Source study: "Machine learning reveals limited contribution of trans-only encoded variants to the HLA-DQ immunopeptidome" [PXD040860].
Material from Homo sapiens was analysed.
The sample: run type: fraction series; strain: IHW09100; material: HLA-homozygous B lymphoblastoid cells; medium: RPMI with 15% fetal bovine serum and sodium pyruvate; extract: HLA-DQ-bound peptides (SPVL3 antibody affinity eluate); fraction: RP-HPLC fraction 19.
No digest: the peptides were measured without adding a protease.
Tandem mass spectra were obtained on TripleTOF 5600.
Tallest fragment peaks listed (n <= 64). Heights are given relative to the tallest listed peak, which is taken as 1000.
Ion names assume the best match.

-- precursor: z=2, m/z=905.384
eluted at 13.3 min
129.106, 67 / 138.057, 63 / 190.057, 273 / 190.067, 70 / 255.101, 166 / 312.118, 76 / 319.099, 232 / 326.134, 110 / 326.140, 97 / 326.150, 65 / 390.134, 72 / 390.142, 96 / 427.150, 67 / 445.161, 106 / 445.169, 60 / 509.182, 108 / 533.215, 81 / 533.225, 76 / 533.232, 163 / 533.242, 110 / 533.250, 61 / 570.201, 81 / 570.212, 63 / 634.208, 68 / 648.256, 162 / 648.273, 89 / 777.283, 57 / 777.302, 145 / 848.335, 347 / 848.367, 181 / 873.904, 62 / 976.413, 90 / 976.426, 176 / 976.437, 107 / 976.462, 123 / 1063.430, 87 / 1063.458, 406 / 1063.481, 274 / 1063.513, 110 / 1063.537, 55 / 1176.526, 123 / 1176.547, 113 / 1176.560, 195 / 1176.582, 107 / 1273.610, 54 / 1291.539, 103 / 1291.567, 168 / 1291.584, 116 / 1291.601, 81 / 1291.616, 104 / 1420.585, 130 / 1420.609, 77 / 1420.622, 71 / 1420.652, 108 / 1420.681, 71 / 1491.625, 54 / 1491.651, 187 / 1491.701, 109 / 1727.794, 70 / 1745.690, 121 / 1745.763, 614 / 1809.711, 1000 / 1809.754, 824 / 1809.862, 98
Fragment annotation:
1809.754 → parent+
1063.458 → y9+
848.335 → y7+
190.057 → b1+
319.099 → b2+
1491.651 → y13+
255.101 → b2-CH4SO+
533.232 → y4+
648.256 → y5+
777.302 → y6+
1291.584 → y11+
1176.547 → y10+
326.134 → b3-CH4SO+
976.437 → y8+
445.161 → internal EAED
570.201 → b5-CH4SO+
390.134 → b3+
1420.622 → y12+
634.208 → b5+
Interpretation: (+42.01)-M(+15.99)EAEDLSKAEDRNED
Estimated probability: 0.99
Other contenders: -
Mods: acetylation on the N-terminus and oxidation on M1
Calculated mass: 1808.7371 Da
Share of listed intensity explained: 39%
Bond coverage: 11 of 14
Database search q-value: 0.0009
Source protein: WD repeat- and FYVE domain-containing protein 4 (WDFY4, Q6ZS81)
Taxon: Homo sapiens
Observed mass: 1808.753 Da